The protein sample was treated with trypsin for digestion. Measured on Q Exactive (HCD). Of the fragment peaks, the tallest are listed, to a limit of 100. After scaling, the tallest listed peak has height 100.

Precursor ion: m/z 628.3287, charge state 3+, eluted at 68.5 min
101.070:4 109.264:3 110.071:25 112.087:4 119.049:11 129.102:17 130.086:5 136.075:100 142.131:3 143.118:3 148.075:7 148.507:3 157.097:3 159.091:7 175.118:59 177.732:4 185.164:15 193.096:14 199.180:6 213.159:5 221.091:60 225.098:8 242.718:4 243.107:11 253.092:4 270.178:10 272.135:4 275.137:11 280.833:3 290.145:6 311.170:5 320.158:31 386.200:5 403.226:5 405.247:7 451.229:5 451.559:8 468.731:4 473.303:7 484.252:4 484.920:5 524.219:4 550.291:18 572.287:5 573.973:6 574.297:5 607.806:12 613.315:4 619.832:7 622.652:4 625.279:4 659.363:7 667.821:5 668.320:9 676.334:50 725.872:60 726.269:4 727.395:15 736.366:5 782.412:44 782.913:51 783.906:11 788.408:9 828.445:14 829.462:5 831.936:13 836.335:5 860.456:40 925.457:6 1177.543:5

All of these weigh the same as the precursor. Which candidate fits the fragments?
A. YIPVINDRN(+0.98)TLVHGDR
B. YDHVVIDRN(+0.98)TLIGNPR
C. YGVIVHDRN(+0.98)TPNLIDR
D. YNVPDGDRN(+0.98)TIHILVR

C = YGVIVHDRN(+0.98)TPNLIDR.

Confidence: confident, 98%
Annotation: 175.12 -> y1, 290.15 -> y2, 403.23 -> y3, 727.40 -> y6, 828.45 -> y7, 550.29 -> y9^2+, 607.81 -> y10^2+, 676.33 -> y11^2+, 725.87 -> y12^2+, 782.41 -> y13^2+, 831.94 -> y14^2+, 860.46 -> y15^2+, 573.97 -> y15^3+, 221.09 -> b2, 320.16 -> b3, 272.14 -> y2-18, 386.20 -> y3-17, 613.32 -> y5-17, 925.46 -> y8-18, 667.82 -> y11-17^2+, 788.41 -> b14-18^2+, 193.10 -> a2, 622.65 -> precursor-17^3+, 129.10 -> GV-28 internal, 157.10 -> GV internal, 185.16 -> VI-28 internal, 213.16 -> VI internal, 225.10 -> HD-28 internal, 253.09 -> HD internal, 270.18 -> GVI internal, 524.22 -> HDRN(+0.98) internal, 110.07 -> H immonium, 112.09 -> R-17 immonium, 136.08 -> Y immonium, 782.91 -> y13^2+ 13C